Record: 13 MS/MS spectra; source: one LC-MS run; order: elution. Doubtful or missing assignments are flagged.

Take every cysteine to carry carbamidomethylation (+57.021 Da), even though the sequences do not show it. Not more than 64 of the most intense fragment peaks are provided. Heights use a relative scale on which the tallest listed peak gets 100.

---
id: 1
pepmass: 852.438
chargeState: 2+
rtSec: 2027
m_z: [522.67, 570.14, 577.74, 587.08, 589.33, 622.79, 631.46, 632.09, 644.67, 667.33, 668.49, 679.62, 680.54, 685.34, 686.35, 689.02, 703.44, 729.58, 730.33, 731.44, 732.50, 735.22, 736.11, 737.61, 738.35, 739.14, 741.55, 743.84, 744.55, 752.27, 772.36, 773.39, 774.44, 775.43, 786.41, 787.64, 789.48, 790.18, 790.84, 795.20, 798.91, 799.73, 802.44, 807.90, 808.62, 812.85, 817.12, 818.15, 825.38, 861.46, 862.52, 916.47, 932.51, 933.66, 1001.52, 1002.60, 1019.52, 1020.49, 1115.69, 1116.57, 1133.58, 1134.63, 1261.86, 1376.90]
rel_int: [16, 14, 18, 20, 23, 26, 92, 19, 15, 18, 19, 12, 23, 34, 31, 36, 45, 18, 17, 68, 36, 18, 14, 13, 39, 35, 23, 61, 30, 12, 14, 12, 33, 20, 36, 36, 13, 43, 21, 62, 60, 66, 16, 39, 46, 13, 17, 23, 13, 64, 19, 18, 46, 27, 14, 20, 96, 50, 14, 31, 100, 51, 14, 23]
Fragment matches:
589.33: y5
703.44: y6
774.44: y7
861.46: y8
932.51: y9
1019.52: y10
1133.58: y11
631.46: y12^2
689.02: y13^2
738.35: y14^2
795.20: y15^2
685.34: b6
772.36: b7
1001.52: b10
807.90: b15^2
667.33: b6-18
825.38: b8-18
775.43: y7 M+1
862.52: y8 M+1
933.66: y9 M+1
1020.49: y10 M+1
1134.63: y11 M+1
Match: DIVDKNSASANRSKQA
ID confidence: very high
Taxon: Schizosaccharomyces pombe

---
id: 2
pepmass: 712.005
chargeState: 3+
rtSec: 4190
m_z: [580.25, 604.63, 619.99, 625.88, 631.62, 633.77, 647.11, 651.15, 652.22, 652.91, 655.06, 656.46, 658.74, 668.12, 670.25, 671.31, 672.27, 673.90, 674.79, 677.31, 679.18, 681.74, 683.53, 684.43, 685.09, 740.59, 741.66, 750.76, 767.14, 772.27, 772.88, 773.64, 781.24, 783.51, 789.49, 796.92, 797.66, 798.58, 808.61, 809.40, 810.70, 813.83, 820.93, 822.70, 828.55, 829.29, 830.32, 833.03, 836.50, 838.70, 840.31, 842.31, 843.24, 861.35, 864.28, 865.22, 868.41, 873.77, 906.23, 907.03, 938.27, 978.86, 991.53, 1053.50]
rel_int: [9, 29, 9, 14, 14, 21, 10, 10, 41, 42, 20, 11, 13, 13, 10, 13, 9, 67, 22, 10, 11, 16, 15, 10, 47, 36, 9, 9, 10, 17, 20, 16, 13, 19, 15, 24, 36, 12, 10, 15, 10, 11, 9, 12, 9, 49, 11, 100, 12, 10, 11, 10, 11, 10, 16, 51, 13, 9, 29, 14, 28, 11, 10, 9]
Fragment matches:
772.88: y5
651.15: y10^2
772.27: y12^2
829.29: y13^2
864.28: y14^2
833.03: b8
580.25: b11^2
Match: DGSFAINKGIRMARQM[+15.9949]YC
ID confidence: low
Also possible: DGSFAINKGIRM[+15.9949]ARQMYC (very low)
Taxon: Schizosaccharomyces pombe

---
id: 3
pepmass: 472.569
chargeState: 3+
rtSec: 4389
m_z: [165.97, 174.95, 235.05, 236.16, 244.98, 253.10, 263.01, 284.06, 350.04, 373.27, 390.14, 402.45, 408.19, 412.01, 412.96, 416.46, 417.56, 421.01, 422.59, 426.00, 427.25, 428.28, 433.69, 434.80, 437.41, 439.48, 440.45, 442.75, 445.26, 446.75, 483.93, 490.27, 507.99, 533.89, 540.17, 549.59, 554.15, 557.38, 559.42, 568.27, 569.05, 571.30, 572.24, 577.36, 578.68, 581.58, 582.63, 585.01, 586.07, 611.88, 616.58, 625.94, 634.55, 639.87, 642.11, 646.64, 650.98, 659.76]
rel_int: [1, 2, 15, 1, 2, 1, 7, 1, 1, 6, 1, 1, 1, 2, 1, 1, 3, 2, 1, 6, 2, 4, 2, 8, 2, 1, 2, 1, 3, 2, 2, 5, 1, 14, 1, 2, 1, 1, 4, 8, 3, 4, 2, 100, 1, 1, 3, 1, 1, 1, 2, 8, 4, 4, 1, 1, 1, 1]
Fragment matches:
446.75: y7^2
490.27: y8^2
533.89: y9^2
577.36: y10^2
263.01: b2
568.27: y10-18^2
625.94: b11-18^2
235.05: a2
Match: DFSSSITRARFE
ID confidence: very high
Taxon: Schizosaccharomyces pombe

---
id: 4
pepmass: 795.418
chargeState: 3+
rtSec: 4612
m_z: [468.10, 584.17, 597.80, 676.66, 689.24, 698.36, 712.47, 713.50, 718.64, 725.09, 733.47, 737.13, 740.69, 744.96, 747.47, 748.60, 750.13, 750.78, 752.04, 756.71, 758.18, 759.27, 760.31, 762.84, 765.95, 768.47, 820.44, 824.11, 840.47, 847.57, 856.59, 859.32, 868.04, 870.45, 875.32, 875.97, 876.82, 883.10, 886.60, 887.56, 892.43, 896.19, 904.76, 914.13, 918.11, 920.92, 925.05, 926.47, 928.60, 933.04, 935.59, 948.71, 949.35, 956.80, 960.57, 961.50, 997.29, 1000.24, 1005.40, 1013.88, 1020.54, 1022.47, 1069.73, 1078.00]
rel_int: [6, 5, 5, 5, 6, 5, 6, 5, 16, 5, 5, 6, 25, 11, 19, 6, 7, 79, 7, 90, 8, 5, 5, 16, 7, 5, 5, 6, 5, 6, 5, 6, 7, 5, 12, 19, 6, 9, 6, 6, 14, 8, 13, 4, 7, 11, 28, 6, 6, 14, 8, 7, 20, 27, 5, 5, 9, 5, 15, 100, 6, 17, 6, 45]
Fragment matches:
1020.54: y17^2
820.44: b8
597.80: b11^2
875.32: b16^2
949.35: b17^2
1013.88: b18^2
1078.00: b19^2
756.71: b20^3
Match: DATGPKHINMEISRAQFEKLV
ID confidence: high
Taxon: Schizosaccharomyces pombe

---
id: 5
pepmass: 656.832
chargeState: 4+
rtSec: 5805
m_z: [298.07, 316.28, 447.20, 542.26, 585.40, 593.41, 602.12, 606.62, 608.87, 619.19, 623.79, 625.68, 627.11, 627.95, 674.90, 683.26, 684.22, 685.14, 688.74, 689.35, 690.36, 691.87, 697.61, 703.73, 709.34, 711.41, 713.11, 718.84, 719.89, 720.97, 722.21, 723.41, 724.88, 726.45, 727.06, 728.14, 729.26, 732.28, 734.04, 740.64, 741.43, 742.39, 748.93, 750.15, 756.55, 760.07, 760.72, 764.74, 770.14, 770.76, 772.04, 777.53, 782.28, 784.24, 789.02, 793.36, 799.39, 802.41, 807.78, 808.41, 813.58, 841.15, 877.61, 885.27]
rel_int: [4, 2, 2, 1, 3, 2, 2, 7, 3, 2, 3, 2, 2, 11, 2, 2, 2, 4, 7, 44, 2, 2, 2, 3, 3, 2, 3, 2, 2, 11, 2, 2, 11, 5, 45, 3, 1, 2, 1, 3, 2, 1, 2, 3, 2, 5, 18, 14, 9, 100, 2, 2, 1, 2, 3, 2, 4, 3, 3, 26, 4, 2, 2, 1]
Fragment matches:
813.58: y14^2
877.61: y15^2
689.35: y18^3
727.06: y19^3
770.76: y20^3
808.41: y21^3
720.97: y19-18^3
764.74: y20-18^3 or y20-17^3
Match: DSIMLTPLKEQDPTVAEIMRHEA
ID confidence: high
Taxon: Schizosaccharomyces pombe

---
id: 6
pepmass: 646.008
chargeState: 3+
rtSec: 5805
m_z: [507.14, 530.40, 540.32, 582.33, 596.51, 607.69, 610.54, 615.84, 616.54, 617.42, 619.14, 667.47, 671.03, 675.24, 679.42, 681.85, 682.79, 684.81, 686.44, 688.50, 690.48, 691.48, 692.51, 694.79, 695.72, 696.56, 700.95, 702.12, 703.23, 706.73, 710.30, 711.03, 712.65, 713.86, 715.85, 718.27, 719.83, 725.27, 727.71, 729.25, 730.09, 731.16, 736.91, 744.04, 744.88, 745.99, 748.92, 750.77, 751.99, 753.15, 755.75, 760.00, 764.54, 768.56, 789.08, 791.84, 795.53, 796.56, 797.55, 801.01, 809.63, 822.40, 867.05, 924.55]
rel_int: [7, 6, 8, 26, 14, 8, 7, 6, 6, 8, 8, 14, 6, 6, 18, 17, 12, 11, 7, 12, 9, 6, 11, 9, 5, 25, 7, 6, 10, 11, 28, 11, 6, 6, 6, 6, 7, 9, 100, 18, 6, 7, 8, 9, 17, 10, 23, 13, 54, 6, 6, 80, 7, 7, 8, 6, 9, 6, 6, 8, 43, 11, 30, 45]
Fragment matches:
822.40: b8
596.51: b11^2
710.30: b13^2
760.00: b14^2
809.63: b15^2
867.05: b16^2
Match: DLAASHNIKQIVEVVDNA
ID confidence: high
Taxon: Schizosaccharomyces pombe

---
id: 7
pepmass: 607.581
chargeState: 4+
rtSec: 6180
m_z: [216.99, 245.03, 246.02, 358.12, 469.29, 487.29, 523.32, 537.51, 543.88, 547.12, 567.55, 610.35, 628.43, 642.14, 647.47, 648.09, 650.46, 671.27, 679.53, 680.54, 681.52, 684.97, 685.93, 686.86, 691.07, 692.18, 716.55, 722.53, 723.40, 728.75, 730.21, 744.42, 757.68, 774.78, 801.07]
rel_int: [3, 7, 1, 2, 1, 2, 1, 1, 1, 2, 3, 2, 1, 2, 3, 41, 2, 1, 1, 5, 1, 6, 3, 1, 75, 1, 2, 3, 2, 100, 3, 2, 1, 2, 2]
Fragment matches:
650.46: y5
680.54: y11^2
801.07: y13^2
648.09: y16^3
691.07: y17^3
728.75: y18^3
245.03: b2
358.12: b3
487.29: b4
216.99: a2
Match: DELEIARIQGETFFKTVFRK
ID confidence: high
Taxon: Schizosaccharomyces pombe

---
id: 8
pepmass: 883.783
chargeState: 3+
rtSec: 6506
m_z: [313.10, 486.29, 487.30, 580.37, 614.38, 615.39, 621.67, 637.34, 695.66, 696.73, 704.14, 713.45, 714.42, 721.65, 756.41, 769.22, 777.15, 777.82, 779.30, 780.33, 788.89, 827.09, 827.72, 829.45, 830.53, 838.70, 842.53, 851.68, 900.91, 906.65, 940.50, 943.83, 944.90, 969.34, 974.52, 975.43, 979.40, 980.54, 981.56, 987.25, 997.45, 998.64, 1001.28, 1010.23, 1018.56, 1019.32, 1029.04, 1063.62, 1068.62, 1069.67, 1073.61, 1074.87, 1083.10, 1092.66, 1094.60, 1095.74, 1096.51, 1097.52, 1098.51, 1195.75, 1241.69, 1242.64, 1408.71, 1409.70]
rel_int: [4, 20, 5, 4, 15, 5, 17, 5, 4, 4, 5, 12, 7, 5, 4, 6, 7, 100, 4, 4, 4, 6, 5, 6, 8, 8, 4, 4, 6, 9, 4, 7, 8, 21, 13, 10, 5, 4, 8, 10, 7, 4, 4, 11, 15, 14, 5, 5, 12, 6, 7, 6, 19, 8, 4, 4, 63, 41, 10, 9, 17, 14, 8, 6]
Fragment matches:
486.29: y4
614.38: y5
713.45: y6
974.52: y8
1073.61: y9
1241.69: y11
621.67: y11^2
777.82: y14^2
827.09: y15^2
1063.62: y19^2
637.34: b6
997.45: b9
1096.51: b10
1408.71: b13
788.89: b15^2
1018.56: b19^2
842.53: y7-18
979.40: b9-18
1068.62: a10
487.30: y4 M+1
615.39: y5 M+1
714.42: y6 M+1
975.43: y8 M+1
980.54: b9-18 M+1
998.64: b9 M+1
1097.52: b10 M+1
1242.64: y11 M+1
1409.70: b13 M+1
Match: DAEHALSSWVPSQPAVNFVKPQIE
ID confidence: high
Taxon: Schizosaccharomyces pombe

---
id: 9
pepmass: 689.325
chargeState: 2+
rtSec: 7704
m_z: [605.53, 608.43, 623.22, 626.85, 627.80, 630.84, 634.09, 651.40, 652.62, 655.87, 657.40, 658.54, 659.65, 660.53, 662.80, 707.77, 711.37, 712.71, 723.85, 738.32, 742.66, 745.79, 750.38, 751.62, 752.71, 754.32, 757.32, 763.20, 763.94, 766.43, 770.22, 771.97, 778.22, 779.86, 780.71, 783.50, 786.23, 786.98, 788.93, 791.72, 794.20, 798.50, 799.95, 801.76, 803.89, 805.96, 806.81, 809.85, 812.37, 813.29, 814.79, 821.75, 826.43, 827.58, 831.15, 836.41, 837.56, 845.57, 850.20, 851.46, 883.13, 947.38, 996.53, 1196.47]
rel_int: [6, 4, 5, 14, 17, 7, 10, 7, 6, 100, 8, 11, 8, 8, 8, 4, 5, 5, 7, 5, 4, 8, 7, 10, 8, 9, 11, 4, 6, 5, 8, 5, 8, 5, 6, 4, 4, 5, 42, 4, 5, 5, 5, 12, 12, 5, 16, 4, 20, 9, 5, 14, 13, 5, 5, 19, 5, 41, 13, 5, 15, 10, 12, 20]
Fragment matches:
608.43: y5
850.20: y7
947.38: y8
770.22: b7
883.13: b8
996.53: b9
1196.47: b11
623.22: b6-18
Match: DEGEPIEIIAEY
ID confidence: high
Taxon: Schizosaccharomyces pombe

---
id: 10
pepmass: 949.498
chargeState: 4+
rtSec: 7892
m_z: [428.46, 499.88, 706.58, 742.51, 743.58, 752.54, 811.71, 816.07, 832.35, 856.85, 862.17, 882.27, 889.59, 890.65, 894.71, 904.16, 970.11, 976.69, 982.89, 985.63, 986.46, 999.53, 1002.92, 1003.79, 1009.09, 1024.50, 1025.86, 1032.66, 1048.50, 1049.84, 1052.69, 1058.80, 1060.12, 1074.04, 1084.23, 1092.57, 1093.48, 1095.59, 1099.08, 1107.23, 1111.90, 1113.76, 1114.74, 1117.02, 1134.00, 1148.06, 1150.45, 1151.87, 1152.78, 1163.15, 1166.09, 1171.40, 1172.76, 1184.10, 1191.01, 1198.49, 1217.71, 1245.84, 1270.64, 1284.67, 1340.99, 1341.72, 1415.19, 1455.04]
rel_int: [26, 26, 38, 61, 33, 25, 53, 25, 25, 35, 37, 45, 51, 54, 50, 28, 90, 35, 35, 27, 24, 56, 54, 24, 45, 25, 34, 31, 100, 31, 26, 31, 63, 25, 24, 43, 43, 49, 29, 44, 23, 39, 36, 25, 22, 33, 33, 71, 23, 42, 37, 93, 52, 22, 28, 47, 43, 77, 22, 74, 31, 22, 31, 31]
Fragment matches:
742.51: y6
889.59: y7
1455.04: y12
1113.76: b19^2
1171.40: b20^2
856.85: b22^3
1340.99: b23^2
985.63: y8-17
1002.92: y16^2 or y8
743.58: y6 M+1
Match: DAINPNNLKILEVINEKCFDPEIIIFPTSFYK
ID confidence: high
Taxon: Schizosaccharomyces pombe

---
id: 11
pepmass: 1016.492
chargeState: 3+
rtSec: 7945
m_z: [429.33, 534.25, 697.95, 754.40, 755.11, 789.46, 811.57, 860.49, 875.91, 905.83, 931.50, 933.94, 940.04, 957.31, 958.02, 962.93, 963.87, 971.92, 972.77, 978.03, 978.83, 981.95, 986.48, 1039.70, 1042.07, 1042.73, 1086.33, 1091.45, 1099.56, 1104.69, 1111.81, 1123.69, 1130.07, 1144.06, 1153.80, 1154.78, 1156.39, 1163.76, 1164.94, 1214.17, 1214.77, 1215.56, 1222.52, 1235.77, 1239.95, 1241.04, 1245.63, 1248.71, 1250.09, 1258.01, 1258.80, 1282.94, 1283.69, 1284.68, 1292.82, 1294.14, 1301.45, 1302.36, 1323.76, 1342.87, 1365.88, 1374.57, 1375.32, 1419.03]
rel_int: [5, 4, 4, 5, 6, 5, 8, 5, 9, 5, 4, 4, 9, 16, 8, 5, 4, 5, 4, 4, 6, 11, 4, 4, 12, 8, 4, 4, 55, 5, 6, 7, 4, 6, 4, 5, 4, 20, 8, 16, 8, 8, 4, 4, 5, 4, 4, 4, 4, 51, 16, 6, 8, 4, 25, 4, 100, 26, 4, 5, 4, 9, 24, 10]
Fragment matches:
789.46: y7
860.49: y8
931.50: y9
754.40: y14^2
875.91: y16^2
957.31: y17^2
1042.07: y19^2
1099.56: y20^2
1163.76: y21^2
1214.17: y22^2
1258.01: y23^2
1301.45: y24^2
1374.57: y25^2
534.25: b5
1130.07: b21^2
940.04: b17-18^2 or y26-18^3
Match: DPSFSSTENGIYELLSRGYAAIEAATER
ID confidence: very high
Taxon: Schizosaccharomyces pombe

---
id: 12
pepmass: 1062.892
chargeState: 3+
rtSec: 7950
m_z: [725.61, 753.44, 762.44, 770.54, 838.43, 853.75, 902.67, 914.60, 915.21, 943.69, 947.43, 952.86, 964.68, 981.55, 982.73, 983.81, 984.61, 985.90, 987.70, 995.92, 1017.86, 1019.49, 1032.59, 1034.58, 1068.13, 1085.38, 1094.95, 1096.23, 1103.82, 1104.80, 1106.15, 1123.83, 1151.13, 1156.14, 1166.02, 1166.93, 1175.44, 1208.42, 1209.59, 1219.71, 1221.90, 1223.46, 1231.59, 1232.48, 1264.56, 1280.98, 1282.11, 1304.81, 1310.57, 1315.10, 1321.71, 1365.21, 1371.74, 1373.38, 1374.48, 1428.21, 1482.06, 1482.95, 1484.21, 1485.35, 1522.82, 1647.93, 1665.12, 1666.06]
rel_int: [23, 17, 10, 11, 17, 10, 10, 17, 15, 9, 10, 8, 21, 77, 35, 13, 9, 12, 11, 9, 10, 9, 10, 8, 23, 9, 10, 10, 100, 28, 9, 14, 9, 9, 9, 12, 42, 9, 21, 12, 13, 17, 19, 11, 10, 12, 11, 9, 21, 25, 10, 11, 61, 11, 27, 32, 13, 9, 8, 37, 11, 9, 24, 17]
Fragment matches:
770.54: y7
981.55: y9
1123.83: y11
1522.82: y14
1175.44: y21^2
725.61: b8
985.90: b10
1665.12: b16
1032.59: b19^2
1068.13: b20^2
1103.82: b21^2
1209.59: b23^2
1315.10: b25^2
1428.21: b27^2
964.68: y9-17
982.73: y9 M+1
1666.06: b16 M+1
Match: DLVIGAGVLFNDYSTVGWRAAPNPNILLNS
ID confidence: high
Taxon: Schizosaccharomyces pombe

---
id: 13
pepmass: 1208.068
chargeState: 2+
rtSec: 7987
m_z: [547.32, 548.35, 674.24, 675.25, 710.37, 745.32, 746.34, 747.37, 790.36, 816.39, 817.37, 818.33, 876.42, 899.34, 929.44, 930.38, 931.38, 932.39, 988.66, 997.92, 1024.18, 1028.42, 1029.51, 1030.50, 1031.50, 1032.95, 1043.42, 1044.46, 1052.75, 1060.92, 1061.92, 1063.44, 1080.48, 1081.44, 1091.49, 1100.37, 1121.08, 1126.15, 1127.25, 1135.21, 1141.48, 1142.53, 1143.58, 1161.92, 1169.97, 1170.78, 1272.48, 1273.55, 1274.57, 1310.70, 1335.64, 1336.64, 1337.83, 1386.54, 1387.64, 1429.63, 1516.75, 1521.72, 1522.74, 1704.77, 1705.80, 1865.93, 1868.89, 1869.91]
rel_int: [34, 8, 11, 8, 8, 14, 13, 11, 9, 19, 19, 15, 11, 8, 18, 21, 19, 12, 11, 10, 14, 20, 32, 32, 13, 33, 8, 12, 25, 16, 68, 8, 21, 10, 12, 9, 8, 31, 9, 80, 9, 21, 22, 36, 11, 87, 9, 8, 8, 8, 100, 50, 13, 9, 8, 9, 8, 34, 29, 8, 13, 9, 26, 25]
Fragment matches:
547.32: y5
790.36: y7
1091.49: y10
1335.64: y12
1521.72: y13
1865.93: y17
1080.48: b9
1868.89: b16
876.42: b8-18
1063.44: b9-17
548.35: y5 M+1
1081.44: b9 M+1
1336.64: y12 M+1
1522.74: y13 M+1
1869.91: b16 M+1
Match: DTWFSSGLWPFSTLGWPKDTS
ID confidence: high
Taxon: Schizosaccharomyces pombe

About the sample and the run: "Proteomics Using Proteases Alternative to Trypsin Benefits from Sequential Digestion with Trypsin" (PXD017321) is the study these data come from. Sample origin: Schizosaccharomyces pombe OY26. Cells lysed in RIPA with protease inhibitors, short in-gel run on 4-12% Bis-Tris gel, reduction/alkylation, in-gel digestion (AspN or GluC, 16 h), C18 StageTip desalting; nanoLC C18 110 min gradient, Orbitrap Elite, top-20 CID in ion trap. Sample conditions: strain: oy26; material: whole cell lysate; extract: in-gel digest with AspN. Protease used: Asp-N. For these measurements the instrument was LTQ Orbitrap Elite and fragmentation was done by CID. Expect fragment mass errors of up to 0.5 m/z.